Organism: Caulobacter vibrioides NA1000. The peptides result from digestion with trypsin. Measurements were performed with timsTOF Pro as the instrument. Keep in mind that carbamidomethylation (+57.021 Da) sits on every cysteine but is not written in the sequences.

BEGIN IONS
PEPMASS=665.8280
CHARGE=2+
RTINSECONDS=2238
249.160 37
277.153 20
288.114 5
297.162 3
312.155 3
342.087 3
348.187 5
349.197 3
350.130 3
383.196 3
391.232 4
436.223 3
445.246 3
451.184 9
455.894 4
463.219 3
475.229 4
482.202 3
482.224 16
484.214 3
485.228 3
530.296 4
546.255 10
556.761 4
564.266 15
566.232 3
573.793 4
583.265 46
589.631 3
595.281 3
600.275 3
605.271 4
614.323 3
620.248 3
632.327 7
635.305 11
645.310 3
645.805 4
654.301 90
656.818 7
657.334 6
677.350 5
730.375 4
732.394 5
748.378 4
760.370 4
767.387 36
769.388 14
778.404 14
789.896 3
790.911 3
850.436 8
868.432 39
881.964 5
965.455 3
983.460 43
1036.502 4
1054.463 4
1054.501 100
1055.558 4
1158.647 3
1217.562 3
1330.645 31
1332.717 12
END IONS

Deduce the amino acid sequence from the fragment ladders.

Precursor at m/z 665.8280 and 2+, hence neutral mass 1329.641 Da.

The y-ion series, read from the C-terminus, with a start of 19.018 (water plus a proton):
y(n) 583.265: +564.247 = a gap, left open
y(n) 654.301: +71.036 = A
y(n) 767.387: +113.086 = L/I
y(n) 868.432: +101.045 = T
y(n) 983.460: +115.028 = D
y(n) 1054.501: +71.041 = A
y(n) 1217.562: +163.061 = Y
From the last y ion to the intact peptide (MH+): 113.09 = L/I

Here is the b series, read from the N-terminus and starting from a proton (1.007):
b2 277.153: +276.146 = a gap (could be L/I + Y, in either order)
b3 348.187: +71.034 = A
b4 463.219: +115.032 = D
b5 564.266: +101.047 = T
b6 677.350: +113.084 = L/I
b7 748.378: +71.028 = A
The last b ion falls 564.26 short of MH+ minus water, which corresponds to a gap, left open

So far the sequence reads LYADTLA[564.247], with masses in place of the unread parts. Each L may be isoleucine.

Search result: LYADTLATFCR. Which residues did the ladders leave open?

- TFC(+57.02)R: calculated 564.248, observed 564.247
Peptide mass: 1329.639 Da (calculated).

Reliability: 99%
Interpreted peaks: y4 at 583.265, y5 at 654.301, y6 at 767.387, y7 at 868.432, y8 at 983.460, y9 at 1054.501, y10 at 1217.562, b2 at 277.153, b3 at 348.187, b4 at 463.219, b5 at 564.266, b6 at 677.350, b7 at 748.378, y4-NH3 at 566.232, y8-H2O at 965.455, y10-H2O^2 at 600.275, b5-H2O at 546.255, b7-H2O at 730.375, a2 at 249.160, precursor-H2O^2 at 656.818, precursor at 1330.645, int(YADT) at 451.184